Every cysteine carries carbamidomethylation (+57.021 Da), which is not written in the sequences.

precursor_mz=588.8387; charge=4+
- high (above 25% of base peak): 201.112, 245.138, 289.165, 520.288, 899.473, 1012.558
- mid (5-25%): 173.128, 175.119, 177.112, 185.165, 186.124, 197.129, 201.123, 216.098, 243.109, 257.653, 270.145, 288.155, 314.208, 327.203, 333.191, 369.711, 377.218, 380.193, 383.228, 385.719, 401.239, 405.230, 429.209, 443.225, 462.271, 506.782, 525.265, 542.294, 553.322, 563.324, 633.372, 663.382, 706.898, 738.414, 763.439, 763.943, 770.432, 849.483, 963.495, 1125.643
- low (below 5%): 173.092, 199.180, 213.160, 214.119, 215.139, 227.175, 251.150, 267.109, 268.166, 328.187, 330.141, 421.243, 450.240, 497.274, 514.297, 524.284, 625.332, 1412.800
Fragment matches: 175.119 -> y1, 520.288 -> y4, 633.372 -> y5, 770.432 -> y6, 385.719 -> y6^2, 899.473 -> y7, 450.240 -> y7^2, 1012.558 -> y8, 506.782 -> y8^2, 1125.643 -> y9, 563.324 -> y9^2, 663.382 -> y11^2, 1412.800 -> y12, 706.898 -> y12^2, 763.439 -> y13^2, 849.483 -> y15^2, 201.123 -> b2, 443.225 -> b4, 542.294 -> b5, 524.284 -> b5-H2O, 525.265 -> b5-NH3, 738.414 -> b7-H2O, 173.128 -> a2, 514.297 -> a5, 173.092 -> internal TA, 185.165 -> internal VI-CO, 186.124 -> internal NV-CO, 197.129 -> internal IT-H2O, 199.180 -> internal LI-CO, 213.160 -> internal VI, 214.119 -> internal NV, 215.139 -> internal IT, 216.098 -> internal SQ, 227.175 -> internal LI, 243.109 -> internal QN, 251.150 -> internal HL, 267.109 -> internal EH, 270.145 -> internal ISS-H2O, 288.155 -> internal ISS, 314.208 -> internal VIT, 327.203 -> internal NVI, 330.141 -> internal SQN, 380.193 -> internal LEH, 401.239 -> internal ISSL, 429.209 -> internal SQNV, 763.943 -> y13^2+i
What it could be: {"LSQNVITAISSLILEHLPFTR": "99%"}
Bonds covered: 14 of 20 | Protein match: Bisucaberin biosynthesis protein C (bibC, B6EP94) | Residues: 127-147 | Organism: Aliivibrio salmonicida | Precursor neutral mass: 2351.326 Da

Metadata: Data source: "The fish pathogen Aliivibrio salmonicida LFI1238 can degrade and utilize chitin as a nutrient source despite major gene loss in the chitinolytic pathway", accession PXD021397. The sample was sourced from Aliivibrio salmonicida LFI1238. The sample: strain: LFI1238; medium: minimal medium with 1% beta-chitin as sole carbon source; time: mid-exponential phase. For digestion, trypsin was used. Spectra were acquired by HCD fragmentation; the instrument was Q Exactive.